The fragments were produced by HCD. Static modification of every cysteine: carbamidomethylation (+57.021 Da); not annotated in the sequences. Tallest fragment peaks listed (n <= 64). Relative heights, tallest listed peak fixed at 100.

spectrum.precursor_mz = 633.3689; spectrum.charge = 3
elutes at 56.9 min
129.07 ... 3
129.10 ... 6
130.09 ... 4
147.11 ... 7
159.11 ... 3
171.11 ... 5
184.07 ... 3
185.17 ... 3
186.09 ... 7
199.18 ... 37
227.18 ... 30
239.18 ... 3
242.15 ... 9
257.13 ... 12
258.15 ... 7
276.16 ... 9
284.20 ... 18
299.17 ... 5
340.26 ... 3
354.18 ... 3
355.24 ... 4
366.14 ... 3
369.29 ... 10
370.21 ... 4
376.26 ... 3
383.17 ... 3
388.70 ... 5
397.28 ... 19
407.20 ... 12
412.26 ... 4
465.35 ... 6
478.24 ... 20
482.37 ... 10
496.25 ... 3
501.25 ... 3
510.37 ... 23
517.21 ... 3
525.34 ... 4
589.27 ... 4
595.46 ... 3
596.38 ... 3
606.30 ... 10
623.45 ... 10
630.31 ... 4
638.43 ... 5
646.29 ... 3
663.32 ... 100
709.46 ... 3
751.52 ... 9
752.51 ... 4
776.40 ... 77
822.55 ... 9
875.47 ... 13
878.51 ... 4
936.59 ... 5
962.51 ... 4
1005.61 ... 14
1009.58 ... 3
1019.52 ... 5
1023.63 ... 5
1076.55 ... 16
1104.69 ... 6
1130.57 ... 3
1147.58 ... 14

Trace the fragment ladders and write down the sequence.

Converting the precursor at m/z 633.3689 (3+) to neutral mass gives 1897.085 Da.

From a start of water plus a proton (19.018), the y ions read from the C-terminal end:
y1 147.11: +128.09 = K
y2 276.16: +129.05 = E
y3 407.20: +131.04 = M
y4 478.24: +71.04 = A
y5 606.30: +128.06 = Q
y6 663.32: +57.02 = G
y7 776.40: +113.08 = L/I
y8 875.47: +99.07 = V
y9 962.51: +87.04 = S
y10 1019.52: +57.01 = G
y11 1076.55: +57.03 = G
y12 1147.58: +71.03 = A
Subtract the last y ion from the whole peptide (MH+): 750.51 = a gap that this step does not resolve

The b series is read from the N-terminus and starts from a proton (1.007):
b2 227.18: +226.17 = possibly L/I + L/I
b3 340.26: +113.08 = L/I
b4 397.28: +57.02 = G
b5 510.37: +113.09 = L/I
b6 623.45: +113.08 = L/I
b7 751.52: +128.07 = Q
b8 822.55: +71.03 = A
b 936.59: +114.04 = possibly N, or G + G
b 1023.63: +87.04 = S

Sequence with mass gaps: <gap 226.17>LGLLQAGGSVLGQAMEK. Mass does not tell L from I, so L stands for either.

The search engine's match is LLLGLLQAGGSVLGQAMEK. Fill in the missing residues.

LL weighs 226.168, for the gap of 226.17.
Calculated mass 1897.071 Da; observed 1897.085 Da.

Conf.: 0.99
Peak identities: [(129.07, "int AG"), (129.10, "y_1-H2O"), (130.09, "y_1-NH3"), (147.11, "y_1"), (171.11, "int LG"), (186.09, "int GQ"), (199.18, "a_2"), (227.18, "b_2"), (242.15, "int LQ"), (257.13, "int QAG"), (258.15, "y_2-H2O"), (276.16, "y_2"), (284.20, "int LLG"), (299.17, "int LGQ"), (340.26, "b_3"), (355.24, "int LLQ"), (369.29, "a_4"), (370.21, "int LQAG"), (388.70, "y_7^2"), (397.28, "b_4"), (407.20, "y_3"), (412.26, "int GLLQ"), (478.24, "y_4"), (482.37, "a_5"), (510.37, "b_5"), (589.27, "y_5-NH3"), (595.46, "a_6"), (606.30, "y_5"), (623.45, "b_6"), (646.29, "y_6-NH3"), (663.32, "y_6"), (751.52, "b_7"), (776.40, "y_7"), (822.55, "b_8"), (875.47, "y_8"), (936.59, "b_10"), (962.51, "y_9"), (1005.61, "b_11-H2O"), (1019.52, "y_10"), (1023.63, "b_11"), (1076.55, "y_11"), (1104.69, "b_12-H2O"), (1130.57, "y_12-NH3"), (1147.58, "y_12")]